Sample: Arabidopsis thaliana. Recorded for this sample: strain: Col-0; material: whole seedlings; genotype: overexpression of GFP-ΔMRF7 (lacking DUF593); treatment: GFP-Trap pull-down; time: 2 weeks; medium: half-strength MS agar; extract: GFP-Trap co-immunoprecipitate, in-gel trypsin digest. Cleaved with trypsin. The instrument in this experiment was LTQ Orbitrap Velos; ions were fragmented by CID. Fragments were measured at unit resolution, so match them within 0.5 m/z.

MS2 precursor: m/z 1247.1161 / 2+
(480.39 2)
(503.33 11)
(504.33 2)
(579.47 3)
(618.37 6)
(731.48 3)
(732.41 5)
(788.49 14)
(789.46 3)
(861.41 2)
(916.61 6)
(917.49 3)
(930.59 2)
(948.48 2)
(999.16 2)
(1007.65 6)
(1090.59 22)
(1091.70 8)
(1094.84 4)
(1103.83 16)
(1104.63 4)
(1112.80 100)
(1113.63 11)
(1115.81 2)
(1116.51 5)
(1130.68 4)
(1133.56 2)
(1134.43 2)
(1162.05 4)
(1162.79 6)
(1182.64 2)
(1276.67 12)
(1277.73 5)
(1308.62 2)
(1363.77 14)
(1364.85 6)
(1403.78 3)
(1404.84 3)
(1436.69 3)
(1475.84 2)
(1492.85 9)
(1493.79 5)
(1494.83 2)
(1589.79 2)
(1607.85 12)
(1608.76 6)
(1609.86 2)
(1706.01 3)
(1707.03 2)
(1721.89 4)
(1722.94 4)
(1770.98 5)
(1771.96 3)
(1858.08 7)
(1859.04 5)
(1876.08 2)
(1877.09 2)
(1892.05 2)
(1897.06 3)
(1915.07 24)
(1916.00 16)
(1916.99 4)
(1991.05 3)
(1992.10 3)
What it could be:
  GLVPLVGSYDESWC(+71.04)QGLDGLASR | fairly confident, 90%
Elemental formula: C109H169N29O36S; Precursor error: +6.8 ppm; Bond coverage: 14 of 22; Precursor neutral mass: 2492.218 Da; Order not fixed by the main ion series: G1-V3, P4-L5, G7-S8, G19-R23
Peak assignments:
(480.39 2) <b5>
(503.33 11) <y5>
(504.33 2) <y5 isotope>
(579.47 3) <b6>
(618.37 6) <?>
(731.48 3) <y7>
(732.41 5) <?>
(788.49 14) <y8>
(789.46 3) <y8 isotope>
(861.41 2) <?>
(916.61 6) <y9>
(917.49 3) <y9 isotope>
(930.59 2) <?>
(948.48 2) <?>
(999.16 2) <?>
(1007.65 6) <y18++>
(1090.59 22) <y10>
(1091.70 8) <y10 isotope>
(1094.84 4) <?>
(1103.83 16) <y20-H2O++>
(1104.63 4) <?>
(1112.80 100) <y20++>
(1113.63 11) <?>
(1115.81 2) <?>
(1116.51 5) <?>
(1130.68 4) <b11>
(1133.56 2) <?>
(1134.43 2) <?>
(1162.05 4) <?>
(1162.79 6) <?>
(1182.64 2) <?>
(1276.67 12) <y11>
(1277.73 5) <y11 isotope>
(1308.62 2) <?>
(1363.77 14) <y12>
(1364.85 6) <y12 isotope>
(1403.78 3) <b13>
(1404.84 3) <b13 isotope>
(1436.69 3) <?>
(1475.84 2) <?>
(1492.85 9) <y13>
(1493.79 5) <y13 isotope>
(1494.83 2) <?>
(1589.79 2) <y14-H2O>
(1607.85 12) <y14>
(1608.76 6) <y14 isotope>
(1609.86 2) <?>
(1706.01 3) <b15>
(1707.03 2) <b15 isotope>
(1721.89 4) <?>
(1722.94 4) <?>
(1770.98 5) <y15>
(1771.96 3) <y15 isotope>
(1858.08 7) <?>
(1859.04 5) <?>
(1876.08 2) <b17>
(1877.09 2) <b17 isotope>
(1892.05 2) <?>
(1897.06 3) <y17-H2O>
(1915.07 24) <y17>
(1916.00 16) <y17 isotope>
(1916.99 4) <?>
(1991.05 3) <b18>
(1992.10 3) <b18 isotope>